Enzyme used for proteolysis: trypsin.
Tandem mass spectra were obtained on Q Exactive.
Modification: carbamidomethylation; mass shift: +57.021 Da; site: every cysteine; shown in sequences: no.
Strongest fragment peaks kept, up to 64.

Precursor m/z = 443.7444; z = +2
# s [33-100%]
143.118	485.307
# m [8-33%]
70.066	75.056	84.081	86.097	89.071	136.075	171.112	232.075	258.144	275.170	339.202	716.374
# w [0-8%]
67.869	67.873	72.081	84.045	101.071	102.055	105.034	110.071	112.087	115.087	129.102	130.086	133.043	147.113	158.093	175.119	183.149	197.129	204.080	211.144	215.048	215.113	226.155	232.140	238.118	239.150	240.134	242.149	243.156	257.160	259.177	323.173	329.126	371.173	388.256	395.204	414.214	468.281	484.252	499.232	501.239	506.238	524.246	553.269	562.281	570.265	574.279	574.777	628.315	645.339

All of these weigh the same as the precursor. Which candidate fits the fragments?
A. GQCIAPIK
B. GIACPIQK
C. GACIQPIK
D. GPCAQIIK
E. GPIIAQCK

It is B, GIACPIQK. Matches (b and y ions) = 1 for A, 11 for B, 3 for C, 1 for D and 2 for E.

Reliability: near certain, 99%
Assigned peaks:
143.12: a2
485.31: y4
171.11: b2
86.10: imm. L/I
716.37: y6
232.08: internal AC
339.20: internal PIQ
275.17: y2
258.14: y2-NH3
84.08: imm. K-NH3
70.07: imm. P
645.34: y5
183.15: internal PI-CO
129.10: y1-H2O
257.16: y2-H2O
147.11: y1
242.15: b3
84.05: imm. Q-NH3
211.14: internal PI
133.04: imm. C(cam)
371.17: internal CPI
204.08: internal AC-CO
130.09: y1-NH3
323.17: y5++
499.23: b5
388.26: y3
628.32: y5-NH3
101.07: imm. Q
329.13: internal ACP
468.28: y4-NH3
243.16: y4++